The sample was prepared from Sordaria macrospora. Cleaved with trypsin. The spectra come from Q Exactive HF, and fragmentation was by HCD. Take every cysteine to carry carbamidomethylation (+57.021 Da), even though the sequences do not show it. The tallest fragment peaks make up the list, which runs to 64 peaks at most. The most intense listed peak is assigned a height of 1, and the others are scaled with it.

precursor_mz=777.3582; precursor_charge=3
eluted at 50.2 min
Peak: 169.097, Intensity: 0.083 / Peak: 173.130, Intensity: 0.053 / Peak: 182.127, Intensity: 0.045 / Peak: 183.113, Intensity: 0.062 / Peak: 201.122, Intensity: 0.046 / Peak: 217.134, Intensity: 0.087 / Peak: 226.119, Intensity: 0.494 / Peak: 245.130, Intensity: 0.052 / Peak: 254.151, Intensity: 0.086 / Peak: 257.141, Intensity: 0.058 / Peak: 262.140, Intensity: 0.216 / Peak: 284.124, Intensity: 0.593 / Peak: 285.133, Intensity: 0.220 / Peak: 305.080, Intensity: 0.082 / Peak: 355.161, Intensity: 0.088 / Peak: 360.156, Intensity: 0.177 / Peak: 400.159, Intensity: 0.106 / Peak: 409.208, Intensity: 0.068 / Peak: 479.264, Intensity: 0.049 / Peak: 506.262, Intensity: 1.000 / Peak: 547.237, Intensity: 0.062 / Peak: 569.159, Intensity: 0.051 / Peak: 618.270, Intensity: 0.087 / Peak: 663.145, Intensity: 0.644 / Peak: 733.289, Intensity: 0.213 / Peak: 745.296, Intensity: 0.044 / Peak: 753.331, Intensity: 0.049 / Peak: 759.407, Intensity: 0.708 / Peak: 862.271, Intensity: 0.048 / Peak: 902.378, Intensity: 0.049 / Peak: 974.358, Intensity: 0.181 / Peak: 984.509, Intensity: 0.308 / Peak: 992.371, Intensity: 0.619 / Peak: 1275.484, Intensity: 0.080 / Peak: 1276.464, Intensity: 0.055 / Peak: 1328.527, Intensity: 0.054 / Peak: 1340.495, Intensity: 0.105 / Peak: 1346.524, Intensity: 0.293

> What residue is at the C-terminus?
Lysine, symbol K.

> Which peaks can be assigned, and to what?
{"262.140": "y2", "409.208": "y3", "506.262": "y4", "759.407": "y7", "984.509": "y9", "285.133": "b2", "400.159": "b3", "547.237": "b4", "618.270": "b5", "733.289": "b6", "992.371": "b9", "1275.484": "b12", "1346.524": "b13", "974.358": "b9-H2O", "1328.527": "b13-H2O", "257.141": "a2", "169.097": "int. PA", "217.134": "int. PF-CO", "226.119": "int. PQ", "245.130": "int. PF", "254.151": "int. PGV", "284.124": "int. DPA", "355.161": "int. PADA", "360.156": "int. PFD"}

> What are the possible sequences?
* HFDFADGSDPADAPQPGVPFDK, 0.90

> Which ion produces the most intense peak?
The ion at m/z 506.262 is y4, corresponding to the last 4 residues (PFDK), charge 1+.